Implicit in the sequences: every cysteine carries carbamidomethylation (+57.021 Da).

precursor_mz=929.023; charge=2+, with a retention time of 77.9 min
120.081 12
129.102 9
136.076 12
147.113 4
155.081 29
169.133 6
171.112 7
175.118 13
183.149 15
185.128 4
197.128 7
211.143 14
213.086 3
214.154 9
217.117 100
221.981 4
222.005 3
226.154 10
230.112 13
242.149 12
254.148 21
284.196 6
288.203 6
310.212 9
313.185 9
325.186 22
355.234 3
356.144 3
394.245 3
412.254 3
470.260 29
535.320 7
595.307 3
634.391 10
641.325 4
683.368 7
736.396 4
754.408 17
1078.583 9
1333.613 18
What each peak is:
217.12,y2
470.26,y5
155.08,internal PG
325.19,internal PVQ
254.15,internal VPG
754.41,b8
183.15,internal PL-CO
211.14,internal PL
242.15,b2
634.39,internal PVQPLV
1078.58,b11
310.21,internal PLV
214.15,a2
535.32,internal PVQPL
197.13,internal PV
683.37,b7
171.11,internal LG
284.20,internal ILG
169.13,internal PV-CO
736.40,b8-H2O
412.25,b4
595.31,b6-NH3
355.23,b3
394.25,b4-H2O
Plausible peptides:
- QILGEAAAPVQPLVPGVPT | very likely, 90%
Chemical formula: C85H141N21O25; Theoretical neutral mass: 1856.0407 Da; Explained intensity: 74%; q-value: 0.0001; Protein: ATP-binding cassette sub-family D member 1 (Abcd1, P48410); Protein positions: 718-736; Taxon: Mus musculus; Residues whose order the peaks leave open: Q1-I2, E5-A7, P9-Q11, P12-V14, P15-V17, P18-T19

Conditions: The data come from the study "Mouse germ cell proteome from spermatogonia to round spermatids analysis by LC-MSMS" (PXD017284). The origin of the sample is Mus musculus. Experimental condition: material: male germ cells; fraction: fraction 3. The digestion used trypsin. MS/MS on Q Exactive HF, fragmentation by HCD.